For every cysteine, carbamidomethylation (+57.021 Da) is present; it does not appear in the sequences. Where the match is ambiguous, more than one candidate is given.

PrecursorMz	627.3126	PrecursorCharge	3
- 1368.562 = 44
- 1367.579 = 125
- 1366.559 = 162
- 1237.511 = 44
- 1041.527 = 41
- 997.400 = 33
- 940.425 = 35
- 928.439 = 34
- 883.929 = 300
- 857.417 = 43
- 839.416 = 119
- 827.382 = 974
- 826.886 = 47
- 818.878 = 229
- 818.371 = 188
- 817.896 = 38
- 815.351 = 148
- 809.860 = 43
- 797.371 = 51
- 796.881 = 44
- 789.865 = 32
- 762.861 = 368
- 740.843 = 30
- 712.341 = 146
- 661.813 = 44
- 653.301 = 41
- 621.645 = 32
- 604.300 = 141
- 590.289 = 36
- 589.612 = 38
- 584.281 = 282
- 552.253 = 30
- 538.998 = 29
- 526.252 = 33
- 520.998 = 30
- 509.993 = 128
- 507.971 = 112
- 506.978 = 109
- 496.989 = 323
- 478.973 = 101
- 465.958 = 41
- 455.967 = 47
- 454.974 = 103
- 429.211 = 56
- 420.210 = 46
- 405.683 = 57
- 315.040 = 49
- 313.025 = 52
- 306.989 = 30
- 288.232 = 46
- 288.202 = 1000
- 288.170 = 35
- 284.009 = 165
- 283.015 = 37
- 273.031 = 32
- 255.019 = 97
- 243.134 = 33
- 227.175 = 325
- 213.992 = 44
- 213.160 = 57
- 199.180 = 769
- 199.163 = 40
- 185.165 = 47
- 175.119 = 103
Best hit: LLETTDRPDGHQNN(+0.98)LR [0.95]
Mods: deamidation on N14; Chemical formula: C77H126N26O29; Mass error: -1.3 ppm; Matched intensity: 61%; Backbone bonds with an ion: 10 of 15; Organism: Homo sapiens; Residues the ladder does not order: P8-D9, G10-N14
Fragment matches: y1 = 175.119, a2 = 199.180, b2 = 227.175, LE internal = 243.134, y2 = 288.202, y7^2 = 420.210, y9^2 = 526.252, y10^2 = 604.300, prec-NH3^3 = 621.645, y11-NH3^2 = 653.301, y11^2 = 661.813, y12^2 = 712.341, y13^2 = 762.861, b14^2 = 796.881, y14-H2O^2 = 818.371, y14-NH3^2 = 818.878, y14^2 = 827.382, y7 = 839.416, y15^2 = 883.929, b9 = 1041.527

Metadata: This sample is of Homo sapiens origin. Protease for the digest: trypsin. Note that fragmentation was by HCD.